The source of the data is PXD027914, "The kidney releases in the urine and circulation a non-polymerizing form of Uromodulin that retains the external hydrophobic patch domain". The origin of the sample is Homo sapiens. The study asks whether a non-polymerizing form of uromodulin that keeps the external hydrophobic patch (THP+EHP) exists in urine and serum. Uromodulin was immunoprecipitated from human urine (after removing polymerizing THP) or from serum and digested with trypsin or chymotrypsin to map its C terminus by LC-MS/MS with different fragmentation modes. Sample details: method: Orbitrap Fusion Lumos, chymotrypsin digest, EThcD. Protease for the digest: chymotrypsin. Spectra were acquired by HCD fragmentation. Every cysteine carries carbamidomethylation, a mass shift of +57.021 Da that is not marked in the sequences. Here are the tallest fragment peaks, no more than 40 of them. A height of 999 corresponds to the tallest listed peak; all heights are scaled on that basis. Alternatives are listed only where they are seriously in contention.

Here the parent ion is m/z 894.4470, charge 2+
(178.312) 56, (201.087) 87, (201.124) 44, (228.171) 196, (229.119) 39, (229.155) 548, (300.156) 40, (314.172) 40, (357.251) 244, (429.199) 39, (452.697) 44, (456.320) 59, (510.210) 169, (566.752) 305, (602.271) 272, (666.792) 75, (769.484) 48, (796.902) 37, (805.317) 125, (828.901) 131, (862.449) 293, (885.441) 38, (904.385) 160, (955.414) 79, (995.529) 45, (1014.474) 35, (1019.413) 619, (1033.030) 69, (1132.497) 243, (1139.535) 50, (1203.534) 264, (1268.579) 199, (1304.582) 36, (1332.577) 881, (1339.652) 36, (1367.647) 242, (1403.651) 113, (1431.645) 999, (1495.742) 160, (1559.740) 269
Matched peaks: 201.087 -> AE internal, 201.124 -> DL-CO internal, 228.171 -> VK internal, 229.119 -> DL internal, 229.155 -> y2, 300.156 -> DLA internal, 314.172 -> LAE internal, 357.251 -> y3, 429.199 -> DLAE internal, 452.697 -> b7++, 456.320 -> y4, 510.210 -> b8++, 566.752 -> b9++, 602.271 -> b10++, 666.792 -> b11++, 769.484 -> y7, 805.317 -> b6, 828.901 -> b14++, 862.449 -> prec-CH4SO++, 885.441 -> prec-H2O++, 904.385 -> b7, 955.414 -> b8-CH4SO, 1019.413 -> b8, 1132.497 -> b9, 1139.535 -> b10-CH4SO, 1203.534 -> b10, 1268.579 -> b11-CH4SO, 1304.582 -> a11, 1332.577 -> b11, 1367.647 -> b12-CH4SO, 1403.651 -> a12, 1431.645 -> b12, 1495.742 -> b13-CH4SO, 1559.740 -> b13
Putative peptide: (ac)-SREM(ox)QDVDLAEVKPL
Estimated confidence: confident
Modifications: acetylation on the N-terminus and oxidation on M4
Molecular formula: C75H126N20O28S
Calculated mass: 1786.8771 Da
Precursor mass error: +1.3 ppm
Matched intensity: 96%
Backbone bonds with an ion: 9 of 14
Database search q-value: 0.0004
Protein's organism: Homo sapiens
Observed mass: 1786.879 Da